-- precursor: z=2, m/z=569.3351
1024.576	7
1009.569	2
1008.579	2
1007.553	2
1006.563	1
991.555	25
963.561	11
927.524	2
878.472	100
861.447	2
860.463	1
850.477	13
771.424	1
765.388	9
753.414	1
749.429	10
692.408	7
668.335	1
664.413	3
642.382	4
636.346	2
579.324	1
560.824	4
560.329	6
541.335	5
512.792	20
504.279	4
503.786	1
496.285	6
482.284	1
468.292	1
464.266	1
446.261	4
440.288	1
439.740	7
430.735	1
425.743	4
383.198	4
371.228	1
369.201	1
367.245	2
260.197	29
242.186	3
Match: KLEDVVHGLK
Conf.: 40%
Could also be: none close
Peak labels:
242.19,b2
260.20,y2
371.23,b3
430.74,b8-H2O²⁺
439.74,b8²⁺
496.29,b9²⁺
560.33,p-H2O²⁺
560.82,p-NH3²⁺
749.43,y7-H2O
850.48,a8
860.46,b8-H2O
861.45,b8-NH3
878.47,b8
963.56,a9
991.56,b9
1009.57,y9

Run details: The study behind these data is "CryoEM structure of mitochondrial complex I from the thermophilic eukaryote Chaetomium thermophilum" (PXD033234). In terms of species, the sample is from Thermochaetoides thermophila. Sample details: material: purified mitochondrial complex I. Digestion protease: trypsin. Fragmentation: HCD; instrument: Orbitrap Fusion Lumos.